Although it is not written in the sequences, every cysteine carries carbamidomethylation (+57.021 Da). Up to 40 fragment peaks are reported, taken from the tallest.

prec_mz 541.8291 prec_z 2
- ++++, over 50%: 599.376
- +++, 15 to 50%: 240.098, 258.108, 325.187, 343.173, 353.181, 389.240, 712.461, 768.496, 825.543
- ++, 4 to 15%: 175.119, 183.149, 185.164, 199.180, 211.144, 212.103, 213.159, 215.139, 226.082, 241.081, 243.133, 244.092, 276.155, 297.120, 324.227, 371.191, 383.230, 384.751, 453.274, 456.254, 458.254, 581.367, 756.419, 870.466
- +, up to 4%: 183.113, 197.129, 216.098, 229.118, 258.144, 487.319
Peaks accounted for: 276.155 [y2], 389.240 [y3], 599.376 [y5], 712.461 [y6], 825.543 [y7], 258.108 [b2], 371.191 [b3], 258.144 [y2-H2O], 581.367 [y5-H2O], 240.098 [b2-H2O], 241.081 [b2-NH3], 353.181 [b3-H2O], 183.149 [internal IP-CO], 211.144 [internal IP], 215.139 [internal LE-CO], 243.133 [internal LE], 324.227 [internal IIP]
Proposed peptide: EQIIPILEK (high)
Modified residues: none | Formula: C50H87N11O15 | Intensity explained: 61% | Measured neutral mass: 1081.644 Da

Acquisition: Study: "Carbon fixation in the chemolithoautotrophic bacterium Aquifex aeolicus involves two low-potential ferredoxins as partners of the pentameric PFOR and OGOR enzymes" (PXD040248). The sample analysed here came from Aquifex aeolicus. Experimental condition: strain: VF5; material: cells; medium: SME mineral medium with thiosulfate under H2/CO2; time: late exponential phase; extract: total protein extract (5% SDS), S-Trap digestion. Proteins were proteolysed with trypsin. Fragment spectra were generated by HCD and measured on Q Exactive.